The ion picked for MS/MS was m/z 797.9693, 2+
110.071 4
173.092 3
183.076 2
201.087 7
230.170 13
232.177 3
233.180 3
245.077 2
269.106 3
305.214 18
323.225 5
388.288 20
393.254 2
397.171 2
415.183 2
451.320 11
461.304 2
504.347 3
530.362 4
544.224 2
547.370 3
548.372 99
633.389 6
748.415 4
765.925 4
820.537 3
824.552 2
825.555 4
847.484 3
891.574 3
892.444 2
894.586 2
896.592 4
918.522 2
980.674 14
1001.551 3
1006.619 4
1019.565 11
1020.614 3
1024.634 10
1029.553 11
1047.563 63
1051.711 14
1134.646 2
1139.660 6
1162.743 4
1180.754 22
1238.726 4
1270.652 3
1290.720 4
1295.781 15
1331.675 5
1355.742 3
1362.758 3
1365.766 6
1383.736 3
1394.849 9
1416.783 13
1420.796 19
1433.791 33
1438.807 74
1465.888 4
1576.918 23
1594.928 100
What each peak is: 451.320 (y1+ +K[+304.2071]), 548.372 (y2+ +P), 980.674 (y3+ +K[+304.2071]), 1051.711 (y4+ +A), 1180.754 (y5+ +E), 1295.781 (y6+ +D), 1394.849 (y7+ +V), 1465.888 (y8+ +A), 201.087 (b2+ +EA), 415.183 (b4+ +VD), 544.224 (b5+ +E), 1047.563 (b7+ +AK[+304.2071]), 530.362 (y2-H2O+), 1162.743 (y5-H2O+), 183.076 (b2-H2O+), 397.171 (b4-H2O+), 1029.553 (b7-H2O+), 173.092 (a2+), 1019.565 (a7+), 1594.928 (prec+), 633.389 (internal EAK[+304.2071]), 748.415 (internal DEAK[+304.2071]), 305.214 (cleaved tag)
Assignment: EAVDEAK[+304.2071]PK[+304.2071] (99%)
Precursor mass error: +1.1 ppm
Share of listed intensity explained: 58%
Protein match: Neuromodulin (Gap43, P07936)
Residues: 199-207

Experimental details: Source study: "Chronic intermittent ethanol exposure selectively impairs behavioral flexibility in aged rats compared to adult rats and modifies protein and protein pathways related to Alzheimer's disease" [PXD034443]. Species sampled: Rattus norvegicus. Conditions of this sample: material: hippocampus; time: young adult (8 weeks old at start); tmt mix: ethanol gavage and water gavage rats; fraction: 16. The peptides result from digestion with trypsin. Measurements were performed with Q Exactive HF as the instrument.